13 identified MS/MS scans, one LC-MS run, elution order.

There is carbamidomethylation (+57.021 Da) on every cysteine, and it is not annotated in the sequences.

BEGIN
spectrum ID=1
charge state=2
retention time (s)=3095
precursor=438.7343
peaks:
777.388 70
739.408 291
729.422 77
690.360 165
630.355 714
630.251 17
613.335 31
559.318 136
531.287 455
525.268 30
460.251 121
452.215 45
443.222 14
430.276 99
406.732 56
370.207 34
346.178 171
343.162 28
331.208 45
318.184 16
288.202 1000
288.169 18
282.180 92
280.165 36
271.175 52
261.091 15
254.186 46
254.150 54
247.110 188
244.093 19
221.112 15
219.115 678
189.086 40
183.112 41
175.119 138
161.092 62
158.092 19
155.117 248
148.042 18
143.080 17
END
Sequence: M[+15.9949]VVAGDLR
Probability correct: 99%
Chemical formula: C36H65N11O12S; Calculated monoisotopic mass: 875.4535 Da; Error: +0.6 ppm
Assigned peaks: y1-17 (158.092); y1 (175.119); b2-64 (183.112); a2 (219.115); internal AGD (244.093); b2 (247.110); y2-17 (271.175); b3-64 (282.180); y2 (288.202); a3 (318.184); internal VAGD (343.162); b3 (346.178); p-64(2+) (406.732); y4-17 (443.222); y4 (460.251); b6-64 (525.268); y5 (531.287); y6-17 (613.335); y6 (630.355); y7 (729.422)

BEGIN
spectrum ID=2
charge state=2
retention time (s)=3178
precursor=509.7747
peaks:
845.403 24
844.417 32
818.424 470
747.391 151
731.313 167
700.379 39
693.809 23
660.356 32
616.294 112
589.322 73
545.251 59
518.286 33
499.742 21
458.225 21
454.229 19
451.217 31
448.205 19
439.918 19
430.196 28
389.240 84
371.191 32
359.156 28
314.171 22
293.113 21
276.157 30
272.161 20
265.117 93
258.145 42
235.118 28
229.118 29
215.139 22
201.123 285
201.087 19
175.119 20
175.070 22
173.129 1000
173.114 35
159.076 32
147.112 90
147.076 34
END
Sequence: TVASAAELEK
Probability correct: 99%
Chemical formula: C43H75N11O17; Calculated monoisotopic mass: 1017.5342 Da; Error: +0.6 ppm
Assigned peaks: y1 (147.112); internal AS (159.076); a2 (173.129); internal AE (201.087); b2 (201.123); y2-18 (258.145); b3 (272.161); y2 (276.157); internal AEL (314.171); internal SAAE (359.156); y3 (389.240); y4 (518.286); y5 (589.322); y6 (660.356); y7 (747.391); y8 (818.424)

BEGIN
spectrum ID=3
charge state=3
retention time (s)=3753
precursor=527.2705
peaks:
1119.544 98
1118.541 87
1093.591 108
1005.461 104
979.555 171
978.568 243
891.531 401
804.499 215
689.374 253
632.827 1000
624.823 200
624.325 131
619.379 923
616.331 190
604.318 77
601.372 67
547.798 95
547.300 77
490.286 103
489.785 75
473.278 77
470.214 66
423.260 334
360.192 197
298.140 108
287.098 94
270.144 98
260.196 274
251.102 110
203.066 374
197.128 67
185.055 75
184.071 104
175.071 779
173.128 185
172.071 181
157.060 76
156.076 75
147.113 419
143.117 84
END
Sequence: DSLGNDSSGKPVYLK
Probability correct: 99%
Chemical formula: C68H110N18O25; Calculated monoisotopic mass: 1578.7890 Da; Error: +0.5 ppm
Assigned peaks: y1 (147.113); internal GN (172.071); a2 (175.071); b2-18 (185.055); internal PV (197.128); b2 (203.066); y2 (260.196); internal GND (287.098); b3-18 (298.140); internal PVY (360.192); y3 (423.260); internal PVYL (473.278); y9(2+) (489.785); y10(2+) (547.300); y10(2+) isotope (547.798); y11(2+) (604.318); y5 (619.379); y12-17(2+) (624.325); y12-17(2+) isotope (624.823); y12(2+) (632.827); y13(2+) (689.374); y7 (804.499); y8 (891.531); y9 (978.568); y10 (1093.591)

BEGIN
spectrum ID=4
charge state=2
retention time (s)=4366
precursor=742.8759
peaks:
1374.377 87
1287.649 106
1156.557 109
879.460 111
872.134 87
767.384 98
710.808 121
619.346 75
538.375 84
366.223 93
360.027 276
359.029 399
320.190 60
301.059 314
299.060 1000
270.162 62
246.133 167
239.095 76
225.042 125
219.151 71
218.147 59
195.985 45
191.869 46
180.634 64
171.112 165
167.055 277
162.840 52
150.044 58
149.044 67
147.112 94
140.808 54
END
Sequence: VAASGGYLM[+15.9949]SVTANK
Probability correct: 90%
Chemical formula: C63H105N17O22S; Calculated monoisotopic mass: 1483.7341 Da; Error: +2.1 ppm
Assigned peaks: y1 (147.112); b2 (171.112); y6 (619.346); y8 (879.460); y11 (1156.557)

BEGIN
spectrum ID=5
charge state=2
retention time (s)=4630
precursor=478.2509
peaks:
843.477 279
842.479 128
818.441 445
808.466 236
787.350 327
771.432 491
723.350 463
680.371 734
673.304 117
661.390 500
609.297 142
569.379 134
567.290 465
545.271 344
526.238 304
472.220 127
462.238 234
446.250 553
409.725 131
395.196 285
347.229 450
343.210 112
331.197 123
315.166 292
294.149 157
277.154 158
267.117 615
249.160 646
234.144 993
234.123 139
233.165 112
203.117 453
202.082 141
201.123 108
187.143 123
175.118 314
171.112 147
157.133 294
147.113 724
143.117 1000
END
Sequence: M[+15.9949]FSNLLSK
Probability correct: 99%
Chemical formula: C42H70N10O13S; Calculated monoisotopic mass: 954.4845 Da; Error: +2.9 ppm
Assigned peaks: y1 (147.113); y2 (234.144); a2 (267.117); internal SNL (315.166); y6(2+) (331.197); y3 (347.229); p-64(2+) (446.250); internal FSNL (462.238); b5-64 (545.271); y6 (661.390); y7 (808.466)

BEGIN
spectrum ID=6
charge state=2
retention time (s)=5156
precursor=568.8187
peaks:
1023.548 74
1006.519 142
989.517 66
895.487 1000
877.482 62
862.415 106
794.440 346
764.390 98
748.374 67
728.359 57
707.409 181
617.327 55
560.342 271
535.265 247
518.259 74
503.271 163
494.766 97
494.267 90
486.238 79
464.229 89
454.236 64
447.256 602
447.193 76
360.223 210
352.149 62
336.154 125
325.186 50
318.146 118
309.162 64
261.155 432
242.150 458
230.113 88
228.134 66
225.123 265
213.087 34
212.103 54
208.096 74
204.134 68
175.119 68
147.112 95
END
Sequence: IQTSFISVGGK
Probability correct: 99%
Chemical formula: C51H85N13O16; Calculated monoisotopic mass: 1135.6237 Da; Error: -0.8 ppm
Assigned peaks: y1 (147.112); y2 (204.134); internal QT-18 (212.103); b2-17 (225.123); internal QT (230.113); b2 (242.150); y3 (261.155); internal TSF-18 (318.146); b3-18 (325.186); internal TSF (336.154); y4 (360.223); y5 (447.256); y10-18(2+) (503.271); y6 (560.342); y7 (707.409); y8 (794.440); y9-18 (877.482); y9 (895.487); y10-17 (1006.519); y10 (1023.548)

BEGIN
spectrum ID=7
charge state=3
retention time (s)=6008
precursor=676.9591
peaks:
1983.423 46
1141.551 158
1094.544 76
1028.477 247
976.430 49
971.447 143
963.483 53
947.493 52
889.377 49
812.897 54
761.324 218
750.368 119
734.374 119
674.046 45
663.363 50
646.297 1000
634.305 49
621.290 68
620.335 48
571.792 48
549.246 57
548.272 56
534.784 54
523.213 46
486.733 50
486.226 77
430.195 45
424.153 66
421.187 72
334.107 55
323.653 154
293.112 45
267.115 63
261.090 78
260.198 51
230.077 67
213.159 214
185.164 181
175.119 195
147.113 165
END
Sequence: TSMEYVLDNSQDPQMDR
Probability correct: 90%
Chemical formula: C82H129N23O33S2; Calculated monoisotopic mass: 2027.8565 Da; Error: -0.5 ppm
Assigned peaks: y1 (175.119); internal VL-28 (185.164); internal VL (213.159); internal DN (230.077); internal ME (261.090); internal EY (293.112); y5(2+) (323.653); y3 (421.187); internal MEY (424.153); internal LDNS (430.195); y4 (549.246); y5 (646.297); y6 (761.324); y7 (889.377)

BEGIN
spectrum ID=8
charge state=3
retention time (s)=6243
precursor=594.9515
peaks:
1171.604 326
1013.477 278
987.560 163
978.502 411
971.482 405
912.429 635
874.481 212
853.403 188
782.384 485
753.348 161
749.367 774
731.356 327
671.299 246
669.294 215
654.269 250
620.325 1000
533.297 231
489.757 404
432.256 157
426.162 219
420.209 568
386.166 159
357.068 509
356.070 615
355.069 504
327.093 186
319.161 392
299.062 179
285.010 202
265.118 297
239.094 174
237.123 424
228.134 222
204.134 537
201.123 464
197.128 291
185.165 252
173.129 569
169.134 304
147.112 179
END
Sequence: VGNDGVEVTYESLTDGK
Probability correct: 99%
Chemical formula: C75H119N19O31; Calculated monoisotopic mass: 1781.8319 Da; Error: +0.4 ppm
Assigned peaks: y1 (147.112); internal VT-28 (173.129); internal VT (201.123); y2 (204.134); internal TY-28 (237.123); internal TY (265.118); y3 (319.161); b4 (386.166); y4 (420.209); b5-17 (426.162); y5 (533.297); y6 (620.325); b7-17 (654.269); b7 (671.299); y7-18 (731.356); y7 (749.367); b8-17 (753.348); b9-18 (853.403); y8 (912.429); y9 (1013.477)

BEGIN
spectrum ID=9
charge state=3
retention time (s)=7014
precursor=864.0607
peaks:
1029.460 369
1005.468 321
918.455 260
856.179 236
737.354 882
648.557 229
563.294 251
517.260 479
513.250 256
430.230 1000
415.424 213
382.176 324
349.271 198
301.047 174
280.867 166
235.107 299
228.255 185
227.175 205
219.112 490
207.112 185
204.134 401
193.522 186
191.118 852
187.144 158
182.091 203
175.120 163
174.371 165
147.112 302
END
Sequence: AFYAEYTAYHTM[+15.9949]FGAIGYSPEGK
Probability correct: 90%
Chemical formula: C121H164N26O36S; Calculated monoisotopic mass: 2589.1522 Da; Error: +3.1 ppm
Assigned peaks: y1 (147.112); a2 (191.118); y2 (204.134); internal YA-28 (207.112); b2 (219.112); internal YA (235.107); b3 (382.176); y4 (430.230); y5 (517.260); y7 (737.354)

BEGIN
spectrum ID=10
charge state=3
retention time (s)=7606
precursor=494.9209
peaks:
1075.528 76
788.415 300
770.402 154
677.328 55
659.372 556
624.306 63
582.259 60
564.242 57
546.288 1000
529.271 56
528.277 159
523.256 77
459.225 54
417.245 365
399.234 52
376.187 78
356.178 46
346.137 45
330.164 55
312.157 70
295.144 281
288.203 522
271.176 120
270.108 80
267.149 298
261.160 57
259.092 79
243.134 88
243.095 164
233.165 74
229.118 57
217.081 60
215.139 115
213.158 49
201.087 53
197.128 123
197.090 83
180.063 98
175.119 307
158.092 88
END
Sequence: FFIDTAEIEEIR
Probability correct: 99%
Chemical formula: C68H103N15O22; Calculated monoisotopic mass: 1481.7402 Da; Error: +0.4 ppm
Assigned peaks: y1-17 (158.092); y1 (175.119); internal AE (201.087); internal EI-28 (215.139); internal DT (217.081); internal ID (229.118); internal FI-28 (233.165); internal EI (243.134); internal EE (259.092); internal FI (261.160); a2 (267.149); y2-17 (271.176); y2 (288.203); b2 (295.144); internal IDT-18 (312.157); internal IDT (330.164); internal FID (376.187); y3-18 (399.234); y3 (417.245); b4 (523.256); y4-18 (528.277); y4 (546.288); b5 (624.306); y5 (659.372); b6-18 (677.328); y6-18 (770.402); y6 (788.415); y9 (1075.528)

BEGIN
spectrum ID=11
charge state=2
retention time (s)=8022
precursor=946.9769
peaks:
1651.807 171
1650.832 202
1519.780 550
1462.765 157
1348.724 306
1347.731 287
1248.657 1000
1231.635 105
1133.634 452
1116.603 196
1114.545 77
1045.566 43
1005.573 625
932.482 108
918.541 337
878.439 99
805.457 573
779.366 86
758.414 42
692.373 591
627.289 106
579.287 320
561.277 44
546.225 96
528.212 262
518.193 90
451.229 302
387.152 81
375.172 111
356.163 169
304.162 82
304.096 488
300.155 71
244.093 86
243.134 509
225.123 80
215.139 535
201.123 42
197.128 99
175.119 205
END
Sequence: ELMGDVDQSIILQFER
Probability correct: 99%
Chemical formula: C82H133N21O28S; Calculated monoisotopic mass: 1891.9350 Da; Error: +2.3 ppm
Assigned peaks: y1 (175.119); internal SI (201.123); a2 (215.139); b2-18 (225.123); b2 (243.134); internal DQ (244.093); internal MGD (304.096); y2 (304.162); b3-18 (356.163); internal GDVD (387.152); y3 (451.229); b5-18 (528.212); b5 (546.225); y4-18 (561.277); y4 (579.287); b6-18 (627.289); y5 (692.373); y6 (805.457); y7 (918.541); y8 (1005.573); y9-17 (1116.603); y9 (1133.634); y10-17 (1231.635); y10 (1248.657); y11 (1347.731); y11 isotope (1348.724); y12 (1462.765); y13 (1519.780); y14 (1650.832)

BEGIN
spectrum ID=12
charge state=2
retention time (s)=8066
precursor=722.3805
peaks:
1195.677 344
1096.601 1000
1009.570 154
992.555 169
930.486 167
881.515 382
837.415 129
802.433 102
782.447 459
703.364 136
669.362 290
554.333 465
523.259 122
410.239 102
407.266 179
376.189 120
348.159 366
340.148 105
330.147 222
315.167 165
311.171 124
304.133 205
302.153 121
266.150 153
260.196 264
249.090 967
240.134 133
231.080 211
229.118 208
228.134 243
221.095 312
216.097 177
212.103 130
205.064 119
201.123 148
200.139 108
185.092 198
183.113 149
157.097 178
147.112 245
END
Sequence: M[+15.9949]TVSQVLDFFIK
Probability correct: 99%
Chemical formula: C67H106N14O19S; Calculated monoisotopic mass: 1442.7479 Da; Error: -1.0 ppm
Assigned peaks: y1 (147.112); internal TV-18 (183.113); b2-64 (185.092); internal QV-28 (200.139); internal TV (201.123); internal SQ (216.097); a2 (221.095); internal QV (228.134); internal LD (229.118); b2-18 (231.080); b2 (249.090); y2 (260.196); internal VSQ (315.167); b3-18 (330.147); b3 (348.159); internal LDF (376.189); y3 (407.266); internal LDFF (523.259); y4 (554.333); y5 (669.362); y6 (782.447); y7 (881.515); y8-17 (992.555); y8 (1009.570); y9 (1096.601); y10 (1195.677)

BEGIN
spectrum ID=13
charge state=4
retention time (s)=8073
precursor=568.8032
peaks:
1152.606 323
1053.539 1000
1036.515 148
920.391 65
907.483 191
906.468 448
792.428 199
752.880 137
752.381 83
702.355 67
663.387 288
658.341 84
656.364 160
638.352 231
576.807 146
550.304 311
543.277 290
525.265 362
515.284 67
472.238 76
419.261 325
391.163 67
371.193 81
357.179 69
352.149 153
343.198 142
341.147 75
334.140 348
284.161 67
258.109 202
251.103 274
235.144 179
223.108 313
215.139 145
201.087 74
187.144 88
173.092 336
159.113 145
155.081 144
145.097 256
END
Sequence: ATAEGLILTSYVFNELMSGKK
Probability correct: 99%
Chemical formula: C102H166N24O32S; Calculated monoisotopic mass: 2271.1821 Da; Error: +0.7 ppm
Assigned peaks: a2 (145.097); b2-18 (155.081); b2 (173.092); internal LT-28 (187.144); internal AE (201.087); internal LT (215.139); internal SY-28 (223.108); internal SY (251.103); internal AEG (258.109); internal TSY-18 (334.140); internal TSY (352.149); internal NEL (357.179); internal AEGL (371.193); internal FNE (391.163); y4 (419.261); a6 (515.284); b6-18 (525.265); b6 (543.277); y5 (550.304); y10(2+) (576.807); b7-18 (638.352); b7 (656.364); y11(2+) (658.341); y6 (663.387); y13(2+) (752.381); y13(2+) isotope (752.880); y7 (792.428); y8 (906.468); y9-17 (1036.515); y9 (1053.539); y10 (1152.606)

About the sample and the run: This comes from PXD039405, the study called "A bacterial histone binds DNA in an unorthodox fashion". Sample details: organism: Bdellovibrio bacteriovorus; material: cells; extract: whole cell extract; method: Q Exactive, HCD, 120 min gradient. Protein cleavage by trypsin. Tandem mass spectra were obtained by HCD.